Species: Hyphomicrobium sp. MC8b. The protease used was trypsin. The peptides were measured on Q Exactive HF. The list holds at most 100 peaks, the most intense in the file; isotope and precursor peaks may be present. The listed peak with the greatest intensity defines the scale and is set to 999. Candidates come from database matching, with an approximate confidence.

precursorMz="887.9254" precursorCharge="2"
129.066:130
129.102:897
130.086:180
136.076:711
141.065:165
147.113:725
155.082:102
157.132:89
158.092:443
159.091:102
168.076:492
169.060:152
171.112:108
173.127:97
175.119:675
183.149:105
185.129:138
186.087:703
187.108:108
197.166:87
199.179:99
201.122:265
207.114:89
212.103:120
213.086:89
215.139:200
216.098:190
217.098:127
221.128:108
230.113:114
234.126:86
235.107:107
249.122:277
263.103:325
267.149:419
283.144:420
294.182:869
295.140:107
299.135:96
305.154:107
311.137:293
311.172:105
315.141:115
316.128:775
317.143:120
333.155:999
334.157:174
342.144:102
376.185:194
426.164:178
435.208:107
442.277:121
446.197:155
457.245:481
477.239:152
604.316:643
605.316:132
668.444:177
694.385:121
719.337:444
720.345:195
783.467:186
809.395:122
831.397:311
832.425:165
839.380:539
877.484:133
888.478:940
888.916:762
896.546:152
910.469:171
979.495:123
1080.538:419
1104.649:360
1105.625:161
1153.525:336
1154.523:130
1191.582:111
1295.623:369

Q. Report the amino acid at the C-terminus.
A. Lysine (K)

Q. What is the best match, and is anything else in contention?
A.
- QGFFSQTFIDFYFK	confident

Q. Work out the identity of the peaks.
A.
mz,ion
129.102,y1-H2O
130.086,y1-NH3
136.076,imm. Y
147.113,y1
158.092,a2
168.076,b2-H2O
169.060,b2-NH3
186.087,b2
207.114,int FS-CO
212.103,int QT-H2O
216.098,int SQ
217.098,int FS-H2O
221.128,int TF-CO
230.113,int QT
235.107,int FS
249.122,int TF
263.103,int DF
283.144,int FY-CO
294.182,y2
299.135,int SQT-H2O
311.137,int FY
315.141,b3-H2O
316.128,b3-NH3
317.143,int SQT
333.155,b3
334.157,b3 13C
376.185,int FID
426.164,int DFY
457.245,y3
604.316,y4
605.316,y4 13C
719.337,y5
720.345,y5 13C
832.425,y6
979.495,y7
1080.538,y8
1153.525,b10-H2O
1154.523,b10-H2O 13C
1191.582,y9-NH3
1295.623,y10

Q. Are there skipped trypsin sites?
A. None were missed.

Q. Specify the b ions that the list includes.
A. b2 and b3.